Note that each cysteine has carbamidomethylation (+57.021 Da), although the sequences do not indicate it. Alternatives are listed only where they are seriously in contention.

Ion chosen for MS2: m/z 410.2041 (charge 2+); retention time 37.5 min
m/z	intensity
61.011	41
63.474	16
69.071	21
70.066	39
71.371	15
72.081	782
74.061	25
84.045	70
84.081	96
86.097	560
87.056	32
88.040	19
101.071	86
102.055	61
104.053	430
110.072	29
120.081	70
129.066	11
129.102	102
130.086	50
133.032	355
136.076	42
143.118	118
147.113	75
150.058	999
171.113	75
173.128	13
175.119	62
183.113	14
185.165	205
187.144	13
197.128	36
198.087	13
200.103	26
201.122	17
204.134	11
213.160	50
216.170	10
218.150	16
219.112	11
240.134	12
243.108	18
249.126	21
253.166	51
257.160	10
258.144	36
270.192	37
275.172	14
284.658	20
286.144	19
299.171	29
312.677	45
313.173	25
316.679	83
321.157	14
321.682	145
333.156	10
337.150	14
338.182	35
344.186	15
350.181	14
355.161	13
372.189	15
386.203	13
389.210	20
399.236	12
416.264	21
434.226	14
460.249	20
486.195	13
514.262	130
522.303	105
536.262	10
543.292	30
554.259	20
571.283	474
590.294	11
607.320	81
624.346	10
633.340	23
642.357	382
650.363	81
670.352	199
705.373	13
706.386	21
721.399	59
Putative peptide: LREDGVM
Confidence: 95%
Calculated mass: 818.3956 Da
Error: -2.4 ppm
Bond coverage: 5 of 6
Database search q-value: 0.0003
Measured neutral mass: 818.394 Da
Peak identities: 150.058 y1; 249.126 y2; 270.192 b2; 399.236 b3; 514.262 b4; 571.283 b5; 286.144 b5++; 670.352 b6; 253.166 b2-NH3; 554.259 b5-NH3; 543.292 a5; 642.357 a6; 72.081 imm. V; 84.045 imm. E-H2O; 86.097 imm. L/I; 88.040 imm. D; 102.055 imm. E; 104.053 imm. M

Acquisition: Origin (species): Segatella baroniae B14. Experimental condition: strain: B14; material: cells; medium: M2-B. Proteins were proteolysed with trypsin. Instrument: Q Exactive HF, HCD.